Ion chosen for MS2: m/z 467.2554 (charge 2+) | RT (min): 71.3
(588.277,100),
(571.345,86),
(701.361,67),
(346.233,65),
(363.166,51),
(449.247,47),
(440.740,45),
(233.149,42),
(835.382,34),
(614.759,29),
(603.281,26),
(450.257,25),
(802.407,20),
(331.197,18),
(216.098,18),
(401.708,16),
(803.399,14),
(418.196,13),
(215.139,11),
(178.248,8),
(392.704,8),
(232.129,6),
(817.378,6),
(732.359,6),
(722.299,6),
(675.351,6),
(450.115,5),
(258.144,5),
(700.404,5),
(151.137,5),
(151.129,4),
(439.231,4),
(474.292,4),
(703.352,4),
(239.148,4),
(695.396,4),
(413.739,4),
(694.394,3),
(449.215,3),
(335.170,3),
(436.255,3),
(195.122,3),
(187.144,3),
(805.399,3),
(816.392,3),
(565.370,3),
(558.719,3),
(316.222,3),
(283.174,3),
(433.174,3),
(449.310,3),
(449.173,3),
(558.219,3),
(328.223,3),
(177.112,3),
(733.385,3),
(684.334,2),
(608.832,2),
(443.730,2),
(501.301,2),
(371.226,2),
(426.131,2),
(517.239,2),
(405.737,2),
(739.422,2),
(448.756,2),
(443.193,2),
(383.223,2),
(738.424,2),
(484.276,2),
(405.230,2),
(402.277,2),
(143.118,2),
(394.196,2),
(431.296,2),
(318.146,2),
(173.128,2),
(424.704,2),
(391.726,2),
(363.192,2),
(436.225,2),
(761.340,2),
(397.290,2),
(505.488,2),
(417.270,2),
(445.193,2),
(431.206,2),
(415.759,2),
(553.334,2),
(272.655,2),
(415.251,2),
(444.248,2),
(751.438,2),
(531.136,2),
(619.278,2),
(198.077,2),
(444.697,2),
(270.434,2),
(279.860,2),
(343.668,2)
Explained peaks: 233.149 = y2, 346.233 = y3, 417.270 = y4, 474.292 = y5, 571.345 = y6, 216.098 = b2, 363.166 = b3, 517.239 = b5, 588.277 = b6, 701.361 = b7, 802.407 = b8, 215.139 = y2-H2O, 328.223 = y3-H2O, 553.334 = y6-H2O, 700.404 = y7-H2O, 443.193 = b4-NH3, 684.334 = b7-NH3, 335.170 = a3
Proposed peptide: SQFPGAITL (prob. 99%)
Monoisotopic mass: 932.4967 Da
Explained intensity: 50%
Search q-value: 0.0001
From protein: Esterase OVCA2 (OVCA2, Q8WZ82)
Location: 192-200
Taxon: Homo sapiens
Observed mass: 932.496 Da

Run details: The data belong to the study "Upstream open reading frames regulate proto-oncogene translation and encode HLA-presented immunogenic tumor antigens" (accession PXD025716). The specimen is from Homo sapiens. Sample conditions: material: CD34-enriched hematopoietic progenitor cells from mobilized blood; clinical group: benign (no hematological malignancy); extract: HLA class I peptides (W6/32 immunoaffinity); method: nano-LC-MS/MS, Orbitrap Fusion Lumos, CID, positive. Protease treatment was omitted before the peptides were measured. For these spectra the fragmentation method was CID.